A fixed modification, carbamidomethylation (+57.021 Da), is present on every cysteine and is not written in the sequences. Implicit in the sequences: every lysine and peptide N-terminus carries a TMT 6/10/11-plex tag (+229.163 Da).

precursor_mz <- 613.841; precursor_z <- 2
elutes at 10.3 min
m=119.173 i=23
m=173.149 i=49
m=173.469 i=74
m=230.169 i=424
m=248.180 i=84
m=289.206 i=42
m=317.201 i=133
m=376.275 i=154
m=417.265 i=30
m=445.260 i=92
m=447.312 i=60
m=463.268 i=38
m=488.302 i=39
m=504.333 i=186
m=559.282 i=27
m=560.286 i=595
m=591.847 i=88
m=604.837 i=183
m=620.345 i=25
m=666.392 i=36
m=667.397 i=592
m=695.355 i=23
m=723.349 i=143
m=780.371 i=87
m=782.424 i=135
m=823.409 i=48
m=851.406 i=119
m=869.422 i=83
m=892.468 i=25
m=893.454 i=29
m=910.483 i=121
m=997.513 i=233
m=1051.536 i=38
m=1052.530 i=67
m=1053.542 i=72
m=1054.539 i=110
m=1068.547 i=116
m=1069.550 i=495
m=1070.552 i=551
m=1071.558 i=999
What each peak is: 560.29 = b3, 667.40 = y4, 230.17 = intact tag, 504.33 = y3, 604.84 = prec-18(2+), 376.28 = y1, 723.35 = b4, 782.42 = y5, 317.20 = b1, 910.48 = y6, 851.41 = b6, 445.26 = b2, 780.37 = b5, 447.31 = y2, 823.41 = a6, 289.21 = a1, 417.27 = a2, 893.45 = y6-17, 892.47 = y6-18, 695.36 = a4
Match: SQDYGAK
How sure: 0.99
Chemical formula: C48[13C]8H89N11[15N]2O17
Calculated monoisotopic mass: 1225.6708 Da
Matched intensity: 50%
Bonds covered: 6 of 6
Protein's organism: Chaetomium thermophilum
Specificity: one end was not made by the enzyme

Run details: Origin (species): Thermochaetoides thermophila. Proteins were proteolysed with trypsin. Mass spectrometer Q Exactive Plus, fragmentation HCD.